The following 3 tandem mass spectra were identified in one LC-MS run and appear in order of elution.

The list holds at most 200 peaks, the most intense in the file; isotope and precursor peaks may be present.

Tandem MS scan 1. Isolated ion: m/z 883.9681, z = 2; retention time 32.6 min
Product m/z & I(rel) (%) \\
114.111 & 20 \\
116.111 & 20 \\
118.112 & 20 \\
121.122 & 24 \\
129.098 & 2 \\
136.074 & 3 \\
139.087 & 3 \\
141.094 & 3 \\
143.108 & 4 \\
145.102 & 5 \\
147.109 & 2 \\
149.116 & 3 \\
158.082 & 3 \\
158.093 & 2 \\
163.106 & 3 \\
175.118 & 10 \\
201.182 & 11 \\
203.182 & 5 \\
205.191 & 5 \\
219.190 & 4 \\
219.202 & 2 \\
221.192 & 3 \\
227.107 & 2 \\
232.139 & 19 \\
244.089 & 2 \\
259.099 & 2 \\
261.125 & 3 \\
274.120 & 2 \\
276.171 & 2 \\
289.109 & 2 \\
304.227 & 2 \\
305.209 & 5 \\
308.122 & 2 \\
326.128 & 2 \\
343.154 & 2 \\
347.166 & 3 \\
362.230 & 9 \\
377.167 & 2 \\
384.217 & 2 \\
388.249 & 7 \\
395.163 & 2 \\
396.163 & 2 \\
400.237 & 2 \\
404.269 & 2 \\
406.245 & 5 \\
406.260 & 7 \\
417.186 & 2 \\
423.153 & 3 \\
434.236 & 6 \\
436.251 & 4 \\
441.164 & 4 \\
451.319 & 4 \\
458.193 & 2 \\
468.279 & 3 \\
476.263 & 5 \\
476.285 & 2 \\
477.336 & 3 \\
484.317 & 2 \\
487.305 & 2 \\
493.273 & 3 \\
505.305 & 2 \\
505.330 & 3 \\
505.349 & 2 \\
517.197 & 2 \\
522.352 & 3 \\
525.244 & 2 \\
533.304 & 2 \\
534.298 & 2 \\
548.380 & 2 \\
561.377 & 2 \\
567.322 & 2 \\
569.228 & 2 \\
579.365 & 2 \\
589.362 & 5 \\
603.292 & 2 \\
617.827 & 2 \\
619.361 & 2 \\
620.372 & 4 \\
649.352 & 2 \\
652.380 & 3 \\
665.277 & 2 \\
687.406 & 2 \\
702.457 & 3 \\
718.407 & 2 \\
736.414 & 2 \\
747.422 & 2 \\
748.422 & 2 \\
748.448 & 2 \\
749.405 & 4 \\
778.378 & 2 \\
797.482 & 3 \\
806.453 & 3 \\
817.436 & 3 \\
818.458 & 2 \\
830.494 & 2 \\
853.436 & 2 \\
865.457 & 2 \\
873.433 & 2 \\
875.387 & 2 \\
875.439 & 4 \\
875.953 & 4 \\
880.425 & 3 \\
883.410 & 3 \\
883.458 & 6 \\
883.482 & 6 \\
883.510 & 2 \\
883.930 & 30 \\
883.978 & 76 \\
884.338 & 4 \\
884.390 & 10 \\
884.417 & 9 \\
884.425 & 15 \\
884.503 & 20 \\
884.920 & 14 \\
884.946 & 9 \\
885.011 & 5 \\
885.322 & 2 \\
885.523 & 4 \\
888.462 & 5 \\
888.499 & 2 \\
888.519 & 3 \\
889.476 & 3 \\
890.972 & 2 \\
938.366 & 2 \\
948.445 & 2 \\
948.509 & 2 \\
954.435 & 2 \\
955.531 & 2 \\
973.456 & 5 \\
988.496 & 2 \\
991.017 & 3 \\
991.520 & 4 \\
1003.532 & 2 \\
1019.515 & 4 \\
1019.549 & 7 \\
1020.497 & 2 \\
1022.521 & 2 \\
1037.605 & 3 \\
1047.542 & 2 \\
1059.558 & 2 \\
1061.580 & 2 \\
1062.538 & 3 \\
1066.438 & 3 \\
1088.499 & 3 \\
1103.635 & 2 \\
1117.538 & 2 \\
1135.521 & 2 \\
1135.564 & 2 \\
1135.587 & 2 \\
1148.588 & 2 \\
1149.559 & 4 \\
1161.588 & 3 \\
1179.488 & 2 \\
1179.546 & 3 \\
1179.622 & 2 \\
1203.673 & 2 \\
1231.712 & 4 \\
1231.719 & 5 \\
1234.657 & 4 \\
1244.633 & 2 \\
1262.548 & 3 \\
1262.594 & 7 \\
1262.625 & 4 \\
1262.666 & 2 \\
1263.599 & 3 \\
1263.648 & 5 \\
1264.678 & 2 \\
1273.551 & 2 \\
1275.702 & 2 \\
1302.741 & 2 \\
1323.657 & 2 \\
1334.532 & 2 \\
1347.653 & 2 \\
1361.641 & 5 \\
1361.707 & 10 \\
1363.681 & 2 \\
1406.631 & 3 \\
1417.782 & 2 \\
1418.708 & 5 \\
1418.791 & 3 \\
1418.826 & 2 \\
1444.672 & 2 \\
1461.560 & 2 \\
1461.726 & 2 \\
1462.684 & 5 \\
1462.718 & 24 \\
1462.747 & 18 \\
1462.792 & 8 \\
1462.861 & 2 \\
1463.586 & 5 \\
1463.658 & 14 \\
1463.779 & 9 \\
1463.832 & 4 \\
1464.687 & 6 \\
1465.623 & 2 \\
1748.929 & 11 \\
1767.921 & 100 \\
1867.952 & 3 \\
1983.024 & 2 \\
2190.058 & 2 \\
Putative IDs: {"(itraq8)-TVNEMAANVVASTR": "very likely, 90%"}
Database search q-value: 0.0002
Residues whose order the peaks leave open: A6-N8, A11-S12
Peak labels: 114.111 reporter ion; 116.111 reporter ion; 118.112 reporter ion; 121.122 reporter ion; 158.093 y1-NH3; 175.118 y1; 276.171 y2; 406.260 b1; 434.236 y4; 477.336 a2; 505.330 b2; 533.304 y5; 619.361 b3; 748.422 b4; 883.978 precursor(2+); 888.499 y9; 1003.532 b7-H2O; 1019.515 y10; 1135.564 b8; 1148.588 y11; 1234.657 b9; 1244.633 y12-H2O; 1262.625 y12; 1361.707 y13

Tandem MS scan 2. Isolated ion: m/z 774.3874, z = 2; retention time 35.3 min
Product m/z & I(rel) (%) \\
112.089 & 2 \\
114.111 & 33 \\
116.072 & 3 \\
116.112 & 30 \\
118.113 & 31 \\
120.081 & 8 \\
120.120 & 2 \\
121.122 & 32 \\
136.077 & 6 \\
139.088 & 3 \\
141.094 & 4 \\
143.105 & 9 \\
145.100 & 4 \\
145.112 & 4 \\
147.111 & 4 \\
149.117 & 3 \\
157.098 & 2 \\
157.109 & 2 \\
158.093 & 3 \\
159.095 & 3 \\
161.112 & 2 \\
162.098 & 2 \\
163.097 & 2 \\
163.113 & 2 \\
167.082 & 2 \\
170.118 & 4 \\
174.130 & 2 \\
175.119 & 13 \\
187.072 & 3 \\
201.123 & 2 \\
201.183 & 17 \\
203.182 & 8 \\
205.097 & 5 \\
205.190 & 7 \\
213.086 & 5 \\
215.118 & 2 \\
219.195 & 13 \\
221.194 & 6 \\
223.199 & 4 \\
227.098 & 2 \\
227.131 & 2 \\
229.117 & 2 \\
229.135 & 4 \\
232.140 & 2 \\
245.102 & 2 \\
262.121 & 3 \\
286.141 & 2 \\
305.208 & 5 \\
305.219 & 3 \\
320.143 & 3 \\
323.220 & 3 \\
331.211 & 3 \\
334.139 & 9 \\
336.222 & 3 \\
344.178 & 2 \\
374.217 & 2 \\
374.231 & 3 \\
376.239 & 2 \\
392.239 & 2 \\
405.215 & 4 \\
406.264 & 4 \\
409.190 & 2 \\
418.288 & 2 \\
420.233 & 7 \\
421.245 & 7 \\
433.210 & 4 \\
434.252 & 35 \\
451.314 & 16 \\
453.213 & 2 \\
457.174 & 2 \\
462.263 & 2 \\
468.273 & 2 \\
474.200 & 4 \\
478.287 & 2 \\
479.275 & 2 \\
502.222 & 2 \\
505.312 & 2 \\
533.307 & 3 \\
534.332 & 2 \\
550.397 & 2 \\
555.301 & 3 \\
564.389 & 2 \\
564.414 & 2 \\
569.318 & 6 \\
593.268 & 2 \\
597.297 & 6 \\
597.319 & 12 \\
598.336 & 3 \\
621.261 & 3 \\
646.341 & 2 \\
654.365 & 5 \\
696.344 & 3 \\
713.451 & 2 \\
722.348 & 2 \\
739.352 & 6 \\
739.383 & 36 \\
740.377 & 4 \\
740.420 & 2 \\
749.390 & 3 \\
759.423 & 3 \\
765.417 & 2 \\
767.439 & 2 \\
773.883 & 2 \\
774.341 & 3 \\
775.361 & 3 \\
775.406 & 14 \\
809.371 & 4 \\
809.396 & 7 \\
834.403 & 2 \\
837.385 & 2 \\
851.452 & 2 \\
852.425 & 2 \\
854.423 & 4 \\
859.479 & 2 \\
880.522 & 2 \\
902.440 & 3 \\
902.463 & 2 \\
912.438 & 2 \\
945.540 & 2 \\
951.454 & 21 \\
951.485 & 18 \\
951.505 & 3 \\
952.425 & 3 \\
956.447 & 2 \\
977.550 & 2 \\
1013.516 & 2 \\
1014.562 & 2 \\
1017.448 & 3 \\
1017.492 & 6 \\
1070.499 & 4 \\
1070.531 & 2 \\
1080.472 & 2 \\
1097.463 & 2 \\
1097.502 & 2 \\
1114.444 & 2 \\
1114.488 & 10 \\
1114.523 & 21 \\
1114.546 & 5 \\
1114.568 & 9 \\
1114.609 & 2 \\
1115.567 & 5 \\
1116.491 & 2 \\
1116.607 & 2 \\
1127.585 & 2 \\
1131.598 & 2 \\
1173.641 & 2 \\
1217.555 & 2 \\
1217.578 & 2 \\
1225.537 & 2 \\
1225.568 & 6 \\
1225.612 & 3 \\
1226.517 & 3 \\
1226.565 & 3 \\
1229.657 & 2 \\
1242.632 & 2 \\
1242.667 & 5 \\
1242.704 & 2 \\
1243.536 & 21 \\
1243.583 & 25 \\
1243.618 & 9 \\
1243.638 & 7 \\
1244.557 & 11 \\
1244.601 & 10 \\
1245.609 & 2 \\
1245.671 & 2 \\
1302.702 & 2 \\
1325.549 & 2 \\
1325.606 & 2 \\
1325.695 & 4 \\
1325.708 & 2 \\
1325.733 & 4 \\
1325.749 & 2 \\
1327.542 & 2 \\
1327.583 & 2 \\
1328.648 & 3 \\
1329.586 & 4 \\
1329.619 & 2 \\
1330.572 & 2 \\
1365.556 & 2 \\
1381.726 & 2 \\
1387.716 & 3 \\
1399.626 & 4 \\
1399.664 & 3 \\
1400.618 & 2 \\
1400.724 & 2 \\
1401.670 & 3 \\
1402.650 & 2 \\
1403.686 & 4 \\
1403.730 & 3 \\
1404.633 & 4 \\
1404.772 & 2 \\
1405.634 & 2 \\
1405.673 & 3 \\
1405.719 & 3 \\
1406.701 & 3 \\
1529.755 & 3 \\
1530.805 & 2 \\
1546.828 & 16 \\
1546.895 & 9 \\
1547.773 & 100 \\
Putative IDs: {"(itraq8)-EYPDFNFVGR": "near certain, 99%"}
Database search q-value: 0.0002
Residues whose order the peaks leave open: none
Peak labels: 114.111 reporter ion; 116.112 reporter ion; 118.113 reporter ion; 120.120 reporter ion; 121.122 reporter ion; 136.077 immonium Y; 157.109 y1-H2O; 158.093 y1-NH3; 175.119 y1; 232.140 y2; 331.211 y3; 406.264 a1; 434.252 b1; 474.200 internal PDFN; 569.318 a2; 597.319 b2; 621.261 internal PDFNF; 722.348 y6-NH3; 739.383 y6; 809.396 b4; 837.385 y7-NH3; 854.423 y7; 951.454 y8; 956.447 b5; 1070.499 b6; 1097.502 y9-NH3; 1114.523 y9; 1217.578 b7; 1547.773 precursor

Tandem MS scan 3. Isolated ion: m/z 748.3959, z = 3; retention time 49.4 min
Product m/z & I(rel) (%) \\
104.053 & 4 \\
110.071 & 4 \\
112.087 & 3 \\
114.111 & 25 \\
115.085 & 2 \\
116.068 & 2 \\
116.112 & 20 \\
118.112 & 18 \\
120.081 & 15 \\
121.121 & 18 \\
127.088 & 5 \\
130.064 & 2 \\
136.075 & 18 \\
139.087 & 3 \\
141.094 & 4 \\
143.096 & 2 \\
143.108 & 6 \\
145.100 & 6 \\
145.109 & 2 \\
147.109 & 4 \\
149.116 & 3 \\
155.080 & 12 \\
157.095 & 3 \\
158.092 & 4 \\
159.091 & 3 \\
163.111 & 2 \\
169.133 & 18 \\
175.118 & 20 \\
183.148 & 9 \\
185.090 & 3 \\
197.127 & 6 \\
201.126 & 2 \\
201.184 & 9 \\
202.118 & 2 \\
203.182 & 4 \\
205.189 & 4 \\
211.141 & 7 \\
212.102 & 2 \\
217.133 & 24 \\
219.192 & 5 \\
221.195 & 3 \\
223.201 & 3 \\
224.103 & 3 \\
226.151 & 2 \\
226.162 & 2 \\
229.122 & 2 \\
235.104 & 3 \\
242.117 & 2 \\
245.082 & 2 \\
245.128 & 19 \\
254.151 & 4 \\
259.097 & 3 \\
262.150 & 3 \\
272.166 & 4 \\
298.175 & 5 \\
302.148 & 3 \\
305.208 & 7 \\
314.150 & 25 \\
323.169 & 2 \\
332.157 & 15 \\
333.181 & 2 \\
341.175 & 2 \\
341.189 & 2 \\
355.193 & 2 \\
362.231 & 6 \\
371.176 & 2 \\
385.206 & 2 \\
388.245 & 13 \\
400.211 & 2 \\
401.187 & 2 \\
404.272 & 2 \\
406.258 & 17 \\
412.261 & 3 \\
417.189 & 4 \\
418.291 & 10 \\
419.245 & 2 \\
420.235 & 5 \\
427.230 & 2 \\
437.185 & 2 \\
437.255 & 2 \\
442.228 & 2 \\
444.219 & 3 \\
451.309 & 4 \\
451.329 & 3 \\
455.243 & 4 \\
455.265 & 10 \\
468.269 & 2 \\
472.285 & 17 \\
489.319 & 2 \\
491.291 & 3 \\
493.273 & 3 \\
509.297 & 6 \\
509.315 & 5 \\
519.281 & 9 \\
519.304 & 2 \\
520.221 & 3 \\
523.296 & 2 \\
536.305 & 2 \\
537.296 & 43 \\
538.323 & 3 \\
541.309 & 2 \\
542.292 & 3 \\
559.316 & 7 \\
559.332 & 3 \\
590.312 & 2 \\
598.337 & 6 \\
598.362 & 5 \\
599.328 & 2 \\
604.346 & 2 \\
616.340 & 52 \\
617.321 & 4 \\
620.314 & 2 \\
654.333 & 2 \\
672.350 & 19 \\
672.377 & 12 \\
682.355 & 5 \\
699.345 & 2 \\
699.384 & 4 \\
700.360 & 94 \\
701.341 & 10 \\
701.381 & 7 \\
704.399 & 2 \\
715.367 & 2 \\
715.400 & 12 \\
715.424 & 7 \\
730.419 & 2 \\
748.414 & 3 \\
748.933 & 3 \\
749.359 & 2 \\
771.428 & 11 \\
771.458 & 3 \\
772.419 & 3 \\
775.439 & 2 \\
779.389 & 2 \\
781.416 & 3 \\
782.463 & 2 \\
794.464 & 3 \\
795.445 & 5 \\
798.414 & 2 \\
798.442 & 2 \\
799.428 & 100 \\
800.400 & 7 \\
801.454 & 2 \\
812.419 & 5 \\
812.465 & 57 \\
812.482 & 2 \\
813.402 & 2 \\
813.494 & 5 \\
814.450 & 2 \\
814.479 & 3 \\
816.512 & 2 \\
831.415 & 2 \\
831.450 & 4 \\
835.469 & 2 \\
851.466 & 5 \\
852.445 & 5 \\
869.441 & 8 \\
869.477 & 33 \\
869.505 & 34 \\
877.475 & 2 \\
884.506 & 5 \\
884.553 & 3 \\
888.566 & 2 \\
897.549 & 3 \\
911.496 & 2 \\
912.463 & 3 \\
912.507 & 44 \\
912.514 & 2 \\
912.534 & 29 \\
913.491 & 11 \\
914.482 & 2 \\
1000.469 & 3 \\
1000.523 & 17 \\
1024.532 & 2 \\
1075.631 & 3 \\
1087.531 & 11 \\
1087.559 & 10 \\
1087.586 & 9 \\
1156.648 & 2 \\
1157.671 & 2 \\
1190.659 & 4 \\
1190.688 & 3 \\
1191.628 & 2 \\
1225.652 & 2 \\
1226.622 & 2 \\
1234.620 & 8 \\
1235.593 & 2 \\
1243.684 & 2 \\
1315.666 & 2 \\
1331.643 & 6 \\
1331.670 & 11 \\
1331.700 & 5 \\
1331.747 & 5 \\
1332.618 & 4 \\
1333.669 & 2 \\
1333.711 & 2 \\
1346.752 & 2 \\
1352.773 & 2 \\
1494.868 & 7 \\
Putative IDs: {"(itraq8)-TMYVLPFSMGPVGSPLSR": "near certain, 99%"}
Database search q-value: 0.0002
Residues whose order the peaks leave open: P15-L16
Peak labels: 104.053 immonium M; 112.087 immonium R-NH3; 114.111 reporter ion; 116.112 reporter ion; 118.112 reporter ion; 121.121 reporter ion; 127.088 internal GP-CO; 136.075 immonium Y; 155.080 internal GP; 157.095 internal VG; 158.092 y1-NH3; 169.133 internal PV-CO; 175.118 y1; 183.148 internal LP-CO; 185.090 internal SP; 197.127 internal PV; 211.141 internal LP; 235.104 internal FS; 245.128 y2-NH3; 262.150 y2; 298.175 internal SPL; 314.150 internal PFS-H2O; 332.157 internal PFS; 355.193 internal GSPL; 385.206 internal SPLS; 406.258 b1; 455.265 y4-NH3; 472.285 y4; 509.297 a2; 519.281 b2-H2O; 520.221 internal PFSMG; 537.296 b2; 541.309 y5-H2O; 542.292 y5-NH3; 559.316 y5; 598.337 y6-H2O; 616.340 y6; 672.377 a3; 682.355 b3-H2O; 700.360 b3; 715.400 y7; 771.428 a4; 772.419 y15(2+); 781.416 b4-H2O; 795.445 y8-NH3; 799.428 b4; 812.465 y8; 851.466 y9-H2O; 852.445 y9-NH3; 869.477 y9; 912.507 b5; 1000.523 y10; 1087.559 y11; 1156.648 b7; 1225.652 b8-H2O; 1234.620 y12; 1331.670 y13

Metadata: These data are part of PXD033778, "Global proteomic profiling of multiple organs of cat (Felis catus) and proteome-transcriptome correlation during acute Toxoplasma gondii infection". Derived from Felis catus. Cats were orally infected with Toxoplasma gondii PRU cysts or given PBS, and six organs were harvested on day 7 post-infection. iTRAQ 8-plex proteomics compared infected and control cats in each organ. Conditions of this sample: time: 7 days post-infection. Protein digestion was performed with trypsin. Instrument used: TripleTOF 5600.